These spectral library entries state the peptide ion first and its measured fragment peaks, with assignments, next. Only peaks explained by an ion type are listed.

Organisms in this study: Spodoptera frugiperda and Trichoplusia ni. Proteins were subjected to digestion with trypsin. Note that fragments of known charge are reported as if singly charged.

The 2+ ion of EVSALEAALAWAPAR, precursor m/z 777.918
picco 159.077 int. 2 (internal-SA)
picco 175.119 int. 6 (y1+)
picco 201.124 int. 21 (a2+)
picco 211.108 int. 5 (b2-H2O+)
picco 229.118 int. 10 (b2+)
picco 243.134 int. 3 (internal-LE)
picco 272.159 int. 5 (internal-SAL)
picco 298.140 int. 17 (b3-H2O+)
picco 314.171 int. 5 (internal-ALE)
picco 316.152 int. 5 (b3+)
picco 326.182 int. 8 (y3-NH3+)
picco 343.208 int. 24 (y3+)
picco 369.178 int. 24 (b4-H2O+)
picco 387.189 int. 6 (b4+)
picco 397.218 int. 2 (y4-NH3+)
picco 401.202 int. 8 (internal-SALE)
picco 414.246 int. 31 (y4+)
picco 455.245 int. 2 (y9-NH3++)
picco 482.261 int. 6 (b5-H2O+)
picco 500.273 int. 3 (b5+)
picco 600.328 int. 36 (y5+)
picco 611.308 int. 4 (b6-H2O+)
picco 671.362 int. 51 (y6+)
picco 682.345 int. 2 (b7-H2O+)
picco 753.384 int. 2 (b8-H2O+)
picco 771.390 int. 5 (b8+)
picco 784.448 int. 47 (y7+)
picco 855.484 int. 55 (y8+)
picco 926.520 int. 73 (y9+)
picco 1037.552 int. 6 (y10-H2O+)
picco 1055.566 int. 100 (y10+)
picco 1168.646 int. 46 (y11+)
picco 1239.696 int. 14 (y12+)
picco 1326.718 int. 45 (y13+)
Probability: 99%

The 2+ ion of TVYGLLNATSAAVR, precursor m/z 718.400
picco 136.076 int. 16 (immonium Y)
picco 173.129 int. 44 (a2+)
picco 175.119 int. 9 (y1+)
picco 201.124 int. 25 (b2+)
picco 221.092 int. 9 (internal-YG)
picco 242.150 int. 2 (internal-AAV)
picco 320.159 int. 2 (internal-VYG)
picco 334.177 int. 14 (internal-YGL)
picco 403.199 int. 7 (b4-H2O+)
picco 421.209 int. 7 (b4+)
picco 503.297 int. 9 (y5+)
picco 516.284 int. 4 (b5-H2O+)
picco 604.341 int. 25 (y6+)
picco 675.381 int. 29 (y7+)
picco 772.398 int. 4 (y8-NH3+)
picco 789.423 int. 100 (y8+)
picco 885.473 int. 3 (y9-NH3+)
picco 902.505 int. 80 (y9+)
picco 1015.592 int. 20 (y10+)
picco 1072.615 int. 68 (y11+)
picco 1235.679 int. 75 (y12+)
Probability: 99%

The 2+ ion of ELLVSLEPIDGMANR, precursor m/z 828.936
picco 215.139 int. 14 (a2+)
picco 243.133 int. 38 (b2+)
picco 356.217 int. 25 (b3+)
picco 548.262 int. 42 (y5+)
picco 873.426 int. 100 (y8+)
picco 1002.473 int. 28 (y9+)
picco 1115.542 int. 11 (y10+)
picco 1202.582 int. 44 (y11+)
picco 1301.648 int. 12 (y12+)
Probability: 99%

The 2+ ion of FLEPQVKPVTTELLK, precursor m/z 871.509
picco 120.081 int. 5 (immonium F)
picco 129.103 int. 6 (y1-H2O+)
picco 130.087 int. 3 (y1-NH3+)
picco 147.113 int. 7 (y1+)
picco 226.119 int. 19 (internal-PQ)
picco 233.165 int. 21 (a2+)
picco 260.197 int. 8 (y2+)
picco 261.160 int. 19 (b2+)
picco 325.187 int. 14 (internal-PQV)
picco 373.282 int. 4 (y3+)
picco 390.203 int. 7 (b3+)
picco 453.283 int. 5 (internal-PQVK)
picco 528.268 int. 3 (internal-PVTTE)
picco 603.368 int. 2 (y5+)
picco 615.317 int. 2 (b5+)
picco 641.349 int. 5 (internal-PVTTEL)
picco 704.422 int. 4 (y6+)
picco 714.383 int. 6 (b6+)
picco 882.531 int. 6 (y8-H2O+)
picco 900.541 int. 48 (y8+)
picco 1028.636 int. 23 (y9+)
picco 1127.702 int. 16 (y10+)
picco 1238.736 int. 3 (y11-NH3+)
picco 1255.760 int. 3 (y11+)
picco 1352.817 int. 100 (y12+)
picco 1369.740 int. 10 (b12+)
picco 1463.846 int. 13 (y13-H2O+)
picco 1481.855 int. 9 (y13+)
picco 1482.832 int. 7 (b13+)
picco 1595.919 int. 2 (b14+)
picco 1742.016 int. 40 (prec+)
Probability: 99%

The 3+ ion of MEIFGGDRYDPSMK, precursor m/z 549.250
picco 120.081 int. 7 (immonium F)
picco 129.102 int. 8 (y1-H2O+)
picco 130.086 int. 6 (y1-NH3+)
picco 147.113 int. 13 (y1+)
picco 185.092 int. 3 (internal-PS)
picco 215.139 int. 8 (internal-EI-CO)
picco 233.096 int. 39 (a2+)
picco 243.134 int. 3 (internal-EI)
picco 261.091 int. 59 (b2+)
picco 278.153 int. 16 (y2+)
picco 365.186 int. 6 (y3+)
picco 374.171 int. 8 (b3+)
picco 444.228 int. 8 (y4-H2O+)
picco 462.238 int. 100 (y4+)
picco 1125.501 int. 31 (y10+)
picco 1272.569 int. 66 (y11+)
picco 1368.581 int. 3 (b12+)
picco 1385.652 int. 56 (y12+)
picco 1496.683 int. 7 (y13-H2O+)
picco 1514.694 int. 39 (y13+)
Probability: 99%